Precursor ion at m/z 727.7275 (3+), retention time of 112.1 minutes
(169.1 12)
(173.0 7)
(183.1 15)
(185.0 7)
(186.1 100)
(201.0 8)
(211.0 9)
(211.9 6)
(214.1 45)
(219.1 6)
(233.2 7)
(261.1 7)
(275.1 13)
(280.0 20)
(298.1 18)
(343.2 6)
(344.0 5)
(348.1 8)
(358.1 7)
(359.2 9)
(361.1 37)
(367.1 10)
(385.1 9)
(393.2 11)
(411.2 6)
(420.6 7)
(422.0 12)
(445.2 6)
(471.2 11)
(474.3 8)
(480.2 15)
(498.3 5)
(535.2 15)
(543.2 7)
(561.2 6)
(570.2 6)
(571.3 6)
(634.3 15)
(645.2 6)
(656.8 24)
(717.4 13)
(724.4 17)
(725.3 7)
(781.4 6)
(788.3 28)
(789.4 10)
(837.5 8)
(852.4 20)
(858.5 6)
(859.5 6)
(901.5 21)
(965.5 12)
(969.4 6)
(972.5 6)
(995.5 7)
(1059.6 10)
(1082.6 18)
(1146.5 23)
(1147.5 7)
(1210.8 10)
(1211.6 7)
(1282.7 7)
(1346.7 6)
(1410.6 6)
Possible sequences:
1) NVFISPLSISSALAM[Oxidation]VLM[Oxidation]GAK (0.50)
2) NVFISPLSLSSALAM[Oxidation]VLM[Oxidation]GAK (0.50)
Assigned peaks under the best match:
y3	275.1
y4	422.0
y5	535.2
y6	634.3
y7	781.4
y8	852.4
y9	965.5
y14	1410.6
b2	214.1
b3	361.1
b4	474.3
b5	561.2
b8	858.5
b3-18	343.2
b5-18	543.2
a2	186.1

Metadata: The protease used was trypsin. Peptide fragmentation: HCD. Fragment masses are of low resolution, good to about 0.5 m/z.